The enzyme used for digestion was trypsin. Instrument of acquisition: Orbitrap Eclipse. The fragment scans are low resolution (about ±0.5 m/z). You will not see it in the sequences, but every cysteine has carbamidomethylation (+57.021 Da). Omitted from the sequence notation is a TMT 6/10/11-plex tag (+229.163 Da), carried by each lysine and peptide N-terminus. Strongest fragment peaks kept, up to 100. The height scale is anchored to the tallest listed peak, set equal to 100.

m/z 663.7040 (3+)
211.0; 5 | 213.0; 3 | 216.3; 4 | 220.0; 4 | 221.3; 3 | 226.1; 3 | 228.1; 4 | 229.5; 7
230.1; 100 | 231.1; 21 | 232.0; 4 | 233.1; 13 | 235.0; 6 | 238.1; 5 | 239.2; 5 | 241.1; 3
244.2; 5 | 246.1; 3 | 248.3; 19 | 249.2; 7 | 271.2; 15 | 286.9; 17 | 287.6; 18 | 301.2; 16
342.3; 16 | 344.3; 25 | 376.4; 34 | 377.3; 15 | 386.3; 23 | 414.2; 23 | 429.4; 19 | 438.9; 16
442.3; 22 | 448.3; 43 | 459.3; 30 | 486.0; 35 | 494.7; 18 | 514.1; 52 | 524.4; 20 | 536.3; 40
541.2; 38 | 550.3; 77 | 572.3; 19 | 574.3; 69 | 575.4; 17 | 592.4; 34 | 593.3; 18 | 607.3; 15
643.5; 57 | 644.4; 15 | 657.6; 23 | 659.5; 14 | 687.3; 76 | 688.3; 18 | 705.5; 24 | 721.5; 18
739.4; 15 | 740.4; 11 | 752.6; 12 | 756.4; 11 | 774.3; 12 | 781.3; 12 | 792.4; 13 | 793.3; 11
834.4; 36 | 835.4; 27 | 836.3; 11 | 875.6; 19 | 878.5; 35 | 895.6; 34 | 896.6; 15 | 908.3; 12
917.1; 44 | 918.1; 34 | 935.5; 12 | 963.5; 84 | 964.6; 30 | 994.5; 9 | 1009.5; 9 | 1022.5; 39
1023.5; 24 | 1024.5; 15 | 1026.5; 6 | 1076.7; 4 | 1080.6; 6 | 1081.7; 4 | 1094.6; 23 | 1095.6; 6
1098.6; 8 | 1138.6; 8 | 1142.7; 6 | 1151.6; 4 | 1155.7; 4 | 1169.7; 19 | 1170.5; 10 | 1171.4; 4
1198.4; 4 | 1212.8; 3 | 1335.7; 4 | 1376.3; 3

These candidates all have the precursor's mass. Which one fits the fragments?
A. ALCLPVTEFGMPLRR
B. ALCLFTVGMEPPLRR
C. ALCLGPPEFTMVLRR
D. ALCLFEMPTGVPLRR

ALCLFEMPTGVPLRR, listed as D.

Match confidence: 99%
Fragment matches: 271.2 y4++, 301.2 b1, 386.3 a2, 414.2 b2, 448.3 y8++, 514.1 y9++, 541.2 y4, 574.3 b3, 575.4 b3 isotope, 657.6 precursor-H2O+++, 687.3 b4, 688.3 b4 isotope, 834.4 b5, 895.6 y8, 896.6 y8 isotope, 908.3 b14++, 935.5 a6, 963.5 b6, 964.6 b6 isotope, 1009.5 y9-NH3, 1026.5 y9, 1094.6 b7, 1095.6 b7 isotope, 1138.6 y10-NH3, 1155.7 y10